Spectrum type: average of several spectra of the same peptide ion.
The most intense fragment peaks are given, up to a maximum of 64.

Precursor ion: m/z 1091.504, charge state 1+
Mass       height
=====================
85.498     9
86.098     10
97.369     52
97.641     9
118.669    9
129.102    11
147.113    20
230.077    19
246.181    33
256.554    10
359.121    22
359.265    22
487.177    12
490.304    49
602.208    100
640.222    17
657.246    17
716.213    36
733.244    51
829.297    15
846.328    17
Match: DNEQDMIVK
Probability: 99%
Modifications: none
Share of listed intensity explained: 77%
Protein: LPS-assembly lipoprotein LptE (lptE, P0ADC1)
Residues: 137-145
Residues whose order the peaks leave open: D1-N2
Explained peaks: 602.208 -> b5, 733.244 -> b6, 490.304 -> y4, 716.213 -> b6-17, 246.181 -> y2, 359.265 -> y3, 359.121 -> b3, 147.113 -> y1, 230.077 -> b2, 846.328 -> b7, 829.297 -> b7-17, 487.177 -> b4, 129.102 -> y1-18, 86.098 -> imm. L/I

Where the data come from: The analysed material came from Escherichia coli. Fragmented using HCD.